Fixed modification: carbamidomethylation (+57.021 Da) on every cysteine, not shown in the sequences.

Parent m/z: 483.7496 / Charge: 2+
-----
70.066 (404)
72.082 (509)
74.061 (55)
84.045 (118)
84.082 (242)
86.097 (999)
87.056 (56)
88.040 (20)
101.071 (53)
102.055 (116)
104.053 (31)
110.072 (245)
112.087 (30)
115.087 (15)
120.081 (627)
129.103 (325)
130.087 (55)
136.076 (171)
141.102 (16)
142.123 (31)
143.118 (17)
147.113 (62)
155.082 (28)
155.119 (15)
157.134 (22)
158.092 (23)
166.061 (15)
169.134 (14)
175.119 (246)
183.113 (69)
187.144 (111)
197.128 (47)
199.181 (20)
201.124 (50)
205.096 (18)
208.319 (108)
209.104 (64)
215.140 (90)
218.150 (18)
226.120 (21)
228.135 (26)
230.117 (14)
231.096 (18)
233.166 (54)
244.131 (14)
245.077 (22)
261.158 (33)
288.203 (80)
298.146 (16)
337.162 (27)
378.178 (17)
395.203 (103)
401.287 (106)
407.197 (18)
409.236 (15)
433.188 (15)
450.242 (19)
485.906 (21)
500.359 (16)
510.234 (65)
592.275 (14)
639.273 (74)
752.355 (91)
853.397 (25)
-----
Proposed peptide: LTLEDYGR (confidence 0.99)
Modifications: none; Chemical formula: C42H67N11O15; Monoisotopic mass: 965.4818 Da; Precursor error: +2.9 ppm; Explained intensity: 40%; Cleavages seen: 6 of 7; Species: Felis catus; Peptide ends: one end was not made by the enzyme; Order not shown by the fragments: Y6-G7
Assignments:
mz,ion
74.061,T immonium
84.045,E-H2O immonium
86.097,L/I immonium
88.040,D immonium
102.055,E immonium
112.087,R-NH3 immonium
136.076,Y immonium
158.092,y(1)-NH3
175.119,y(1)
187.144,a(2)
197.128,b(2)-H2O
215.140,b(2)
378.178,y(3)-NH3
395.203,y(3)
510.234,y(4)
639.273,y(5)
752.355,y(6)
853.397,y(7)

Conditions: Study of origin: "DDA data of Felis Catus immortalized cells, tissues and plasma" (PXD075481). Material from Felis catus was analysed. Sample conditions: material: brain tissue; health: healthy. Digestion: trypsin. The fragmentation method was HCD, and the measurements were made on Q Exactive HF.